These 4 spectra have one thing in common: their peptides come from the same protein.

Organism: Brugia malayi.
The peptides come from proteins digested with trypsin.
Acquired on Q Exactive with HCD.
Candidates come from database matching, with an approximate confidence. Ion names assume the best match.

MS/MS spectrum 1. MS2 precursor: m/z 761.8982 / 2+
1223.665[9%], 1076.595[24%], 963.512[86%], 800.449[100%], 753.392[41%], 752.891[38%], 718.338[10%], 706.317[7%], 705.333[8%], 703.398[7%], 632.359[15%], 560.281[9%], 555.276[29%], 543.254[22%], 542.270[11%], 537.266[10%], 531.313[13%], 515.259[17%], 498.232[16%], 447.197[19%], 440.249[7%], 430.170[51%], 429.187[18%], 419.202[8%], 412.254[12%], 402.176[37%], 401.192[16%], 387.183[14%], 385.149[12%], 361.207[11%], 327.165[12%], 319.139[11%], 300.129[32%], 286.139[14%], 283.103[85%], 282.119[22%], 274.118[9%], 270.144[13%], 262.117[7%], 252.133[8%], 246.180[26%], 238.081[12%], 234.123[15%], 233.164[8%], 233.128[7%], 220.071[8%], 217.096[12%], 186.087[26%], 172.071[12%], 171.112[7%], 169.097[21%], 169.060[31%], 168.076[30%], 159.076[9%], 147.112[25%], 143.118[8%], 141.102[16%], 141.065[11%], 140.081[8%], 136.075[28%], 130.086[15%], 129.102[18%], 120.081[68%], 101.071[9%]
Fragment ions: 147.11 = y1; 246.18 = y2; 361.21 = y3; 531.31 = y5; 632.36 = y6; 703.40 = y7; 800.45 = y8; 963.51 = y9; 1076.60 = y10; 1223.67 = y11; 186.09 = b2; 300.13 = b3; 447.20 = b4; 560.28 = b5; 129.10 = y1-H2O; 130.09 = y1-NH3; 168.08 = b2-H2O; 169.06 = b2-NH3; 282.12 = b3-H2O; 283.10 = b3-NH3; 429.19 = b4-H2O; 430.17 = b4-NH3; 542.27 = b5-H2O; 543.25 = b5-NH3; 705.33 = b6-H2O; 706.32 = b6-NH3; 101.07 = a1; 419.20 = a4; 752.89 = parent-H2O++; 141.07 = int. TG-H2O; 141.10 = int. PA-CO; 143.12 = int. GL-CO; 159.08 = int. TG; 169.10 = int. PA; 171.11 = int. GL; 172.07 = int. GN; 234.12 = int. NF-CO; 252.13 = int. PAT-H2O; 262.12 = int. NF; 270.14 = int. PAT; 286.14 = int. GLD; 319.14 = int. GNF; 327.17 = int. PATG; 387.18 = int. TGLD; 440.25 = int. PATGL; 555.28 = int. PATGLD; 120.08 = immonium F; 136.08 = immonium Y; 753.39 = parent-H2O++ isotope
ID: QGNFIYPATGLDVK
Certainty: 99%

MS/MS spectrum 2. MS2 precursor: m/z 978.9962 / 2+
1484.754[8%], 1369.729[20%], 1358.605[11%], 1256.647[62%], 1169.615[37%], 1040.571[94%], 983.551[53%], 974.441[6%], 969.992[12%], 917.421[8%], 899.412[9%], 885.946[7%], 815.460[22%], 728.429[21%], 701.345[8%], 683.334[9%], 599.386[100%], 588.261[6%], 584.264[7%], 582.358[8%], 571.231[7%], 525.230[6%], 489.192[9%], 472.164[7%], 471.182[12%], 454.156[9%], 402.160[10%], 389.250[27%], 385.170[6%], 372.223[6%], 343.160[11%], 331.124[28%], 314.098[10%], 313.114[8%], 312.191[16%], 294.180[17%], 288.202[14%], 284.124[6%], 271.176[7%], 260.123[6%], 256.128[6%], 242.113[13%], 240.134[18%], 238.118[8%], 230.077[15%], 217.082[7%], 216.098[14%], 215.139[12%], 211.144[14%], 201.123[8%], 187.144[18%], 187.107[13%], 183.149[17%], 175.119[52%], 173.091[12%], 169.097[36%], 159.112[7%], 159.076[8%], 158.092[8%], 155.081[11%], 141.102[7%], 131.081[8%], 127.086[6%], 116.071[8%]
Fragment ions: 175.12 = y1; 288.20 = y2; 389.25 = y3; 599.39 = y5; 728.43 = y6; 815.46 = y7; 983.55 = y9; 1040.57 = y10; 1169.62 = y11; 1256.65 = y12; 1369.73 = y13; 1484.75 = y14; 885.95 = y17++; 187.11 = b2; 588.26 = b6; 701.35 = b7; 917.42 = b9; 974.44 = b10; 1358.61 = b14; 158.09 = y1-NH3; 271.18 = y2-NH3; 372.22 = y3-NH3; 582.36 = y5-NH3; 169.10 = b2-H2O; 240.13 = b3-H2O; 571.23 = b6-NH3; 683.33 = b7-H2O; 899.41 = b9-H2O; 159.11 = a2; 969.99 = parent-H2O++; 127.09 = int. GP-CO; 131.08 = int. SA-CO; 155.08 = int. GP; 159.08 = int. SA; 173.09 = int. AT; 183.15 = int. PI-CO; 187.14 = int. IT-CO; 201.12 = int. LS; 211.14 = int. PI; 215.14 = int. IT; 216.10 = int. TN; 217.08 = int. SE; 230.08 = int. ND; 238.12 = int. PAS-H2O; 242.11 = int. SAT-H2O; 256.13 = int. PAS; 260.12 = int. SAT; 284.12 = int. EGP; 294.18 = int. PIT-H2O; 312.19 = int. PIT; 313.11 = int. TND-H2O; 331.12 = int. TND; 343.16 = int. NDL; 385.17 = int. PASE; 402.16 = int. ATND
ID: VSATNDLSEGPASEPITIR
Certainty: 99%

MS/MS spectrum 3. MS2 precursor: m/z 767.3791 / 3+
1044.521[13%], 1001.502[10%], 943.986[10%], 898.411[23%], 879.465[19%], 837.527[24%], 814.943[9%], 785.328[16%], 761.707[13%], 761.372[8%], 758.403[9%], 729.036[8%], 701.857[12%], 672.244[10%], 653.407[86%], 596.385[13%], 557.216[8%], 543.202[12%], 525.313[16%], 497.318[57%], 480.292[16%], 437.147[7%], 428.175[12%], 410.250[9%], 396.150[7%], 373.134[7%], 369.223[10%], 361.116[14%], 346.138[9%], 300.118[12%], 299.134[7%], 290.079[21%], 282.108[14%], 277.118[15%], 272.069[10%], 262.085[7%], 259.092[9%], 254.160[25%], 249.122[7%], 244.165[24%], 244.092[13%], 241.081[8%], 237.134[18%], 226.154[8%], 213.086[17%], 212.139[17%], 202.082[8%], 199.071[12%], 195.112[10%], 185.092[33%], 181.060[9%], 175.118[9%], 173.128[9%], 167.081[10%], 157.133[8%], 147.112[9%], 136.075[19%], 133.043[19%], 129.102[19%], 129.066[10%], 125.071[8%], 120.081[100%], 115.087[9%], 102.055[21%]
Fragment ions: 147.11 = y1; 244.17 = y2; 497.32 = y4; 596.39 = y5; 653.41 = y6; 837.53 = y8; 701.86 = y12++; 758.40 = y13++; 814.94 = y14++; 879.47 = y15++; 943.99 = y16++; 1044.52 = y18++; 729.04 = y19+++; 213.09 = b2; 300.12 = b3; 543.20 = b5; 672.24 = b6; 785.33 = b7; 898.41 = b8; 129.10 = y1-H2O; 226.15 = y2-H2O; 480.29 = y4-NH3; 282.11 = b3-H2O; 396.15 = b4-H2O; 185.09 = a2; 761.37 = parent-H2O+++; 761.71 = parent-NH3+++; 202.08 = int. SN; 241.08 = int. EE-H2O; 244.09 = int. NE; 249.12 = int. FE-CO; 254.16 = int. PR; 259.09 = int. EE; 262.09 = int. EC(cam)-CO; 272.07 = int. EC(cam)-H2O; 277.12 = int. FE; 290.08 = int. EC(cam); 299.13 = int. PSN; 361.12 = int. C(cam)EA; 373.13 = int. NEE; 410.25 = int. GVPR; 428.18 = int. PSNE; 437.15 = int. FEC(cam); 557.22 = int. PSNEE; 102.06 = immonium E; 120.08 = immonium F; 133.04 = immonium C(cam)
ID: DPSNEELIFEC(cam)EAIGVPRPK
Certainty: 99%

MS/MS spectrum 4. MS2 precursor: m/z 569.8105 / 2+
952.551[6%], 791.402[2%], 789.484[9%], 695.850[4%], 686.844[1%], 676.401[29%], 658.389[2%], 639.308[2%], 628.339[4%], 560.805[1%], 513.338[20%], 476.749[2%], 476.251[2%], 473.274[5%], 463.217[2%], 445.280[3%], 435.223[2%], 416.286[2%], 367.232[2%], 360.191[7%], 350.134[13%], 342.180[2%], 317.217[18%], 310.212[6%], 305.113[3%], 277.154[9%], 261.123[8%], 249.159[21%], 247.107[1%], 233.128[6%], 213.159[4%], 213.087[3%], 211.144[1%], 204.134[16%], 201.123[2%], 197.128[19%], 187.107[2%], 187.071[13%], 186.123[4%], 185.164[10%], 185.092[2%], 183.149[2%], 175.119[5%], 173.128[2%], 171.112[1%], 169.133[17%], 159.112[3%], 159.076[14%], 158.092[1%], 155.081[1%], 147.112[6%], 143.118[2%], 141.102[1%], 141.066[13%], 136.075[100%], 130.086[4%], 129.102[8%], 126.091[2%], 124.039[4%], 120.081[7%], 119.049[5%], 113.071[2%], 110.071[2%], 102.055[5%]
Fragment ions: 147.11 = y1; 204.13 = y2; 317.22 = y3; 416.29 = y4; 513.34 = y5; 676.40 = y6; 789.48 = y7; 952.55 = y8; 187.07 = b2; 350.13 = b3; 463.22 = b4; 129.10 = y1-H2O; 130.09 = y1-NH3; 186.12 = y2-H2O; 187.11 = y2-NH3; 159.08 = a2; 435.22 = a4; 560.81 = parent-H2O++; 143.12 = int. IG-CO; 169.13 = int. PV-CO; 171.11 = int. IG; 185.16 = int. VI-CO; 197.13 = int. PV; 213.16 = int. VI; 233.13 = int. YP-CO; 249.16 = int. YI-CO; 261.12 = int. YP; 277.15 = int. YI; 310.21 = int. PVI; 360.19 = int. YPV; 367.23 = int. PVIG; 473.27 = int. IYPV; 102.06 = immonium E; 136.08 = immonium Y
ID: GEYIYPVIGK
Certainty: 99%

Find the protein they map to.
Uncharacterized protein (Bma-dig-1, A0A4E9F4E4).